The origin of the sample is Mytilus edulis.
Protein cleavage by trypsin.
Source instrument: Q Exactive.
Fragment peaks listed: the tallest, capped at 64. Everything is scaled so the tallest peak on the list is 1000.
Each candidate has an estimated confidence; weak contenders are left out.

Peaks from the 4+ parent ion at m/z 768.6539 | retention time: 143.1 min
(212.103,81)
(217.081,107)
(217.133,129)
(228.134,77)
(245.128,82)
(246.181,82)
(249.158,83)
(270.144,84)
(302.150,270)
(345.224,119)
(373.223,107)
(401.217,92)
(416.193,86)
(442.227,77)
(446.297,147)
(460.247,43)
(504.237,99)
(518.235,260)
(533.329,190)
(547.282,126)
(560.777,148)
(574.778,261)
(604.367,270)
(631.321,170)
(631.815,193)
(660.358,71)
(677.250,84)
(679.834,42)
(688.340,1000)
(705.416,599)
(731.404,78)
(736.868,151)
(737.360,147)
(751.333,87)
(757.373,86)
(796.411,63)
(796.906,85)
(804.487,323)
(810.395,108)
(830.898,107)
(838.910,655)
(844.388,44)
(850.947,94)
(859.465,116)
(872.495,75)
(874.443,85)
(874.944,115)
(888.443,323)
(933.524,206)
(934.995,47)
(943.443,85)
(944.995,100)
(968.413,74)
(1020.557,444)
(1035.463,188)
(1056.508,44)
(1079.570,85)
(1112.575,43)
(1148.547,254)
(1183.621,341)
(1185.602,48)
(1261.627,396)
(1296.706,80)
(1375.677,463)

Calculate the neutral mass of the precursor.
The m/z less the proton mass (1.00728), all multiplied by 4, is 3070.586 Da.

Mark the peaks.
212.103	int. NP
217.081	int. SE
217.133	int. PF-CO
228.134	b(2)
245.128	int. PF
246.181	y(2)
302.150	int. PFG
401.217	int. PFGV
416.193	int. NPFG
446.297	y(4)
518.235	b(8)++
533.329	y(5)
574.778	b(9)++
604.367	y(6)
631.321	b(10)++
679.834	b(11)-NH3++
688.340	b(11)++
705.416	y(7)
736.868	b(12)++
751.333	b(6)
804.487	y(8)
810.395	b(13)++
838.910	b(14)++
888.443	b(15)++
933.524	y(9)
944.995	b(16)++
1020.557	y(10)
1035.463	b(8)
1148.547	b(9)
1183.621	y(11)
1261.627	b(10)
1296.706	y(12)
1375.677	b(11)

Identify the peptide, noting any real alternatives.
#1 INQEHEHFLINPFGVLYSEVTASSLVK (confident)

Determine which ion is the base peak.
m/z 688.340 is assigned as b(11)++, that is, the first 11 residues (INQEHEHFLIN), charge 2+.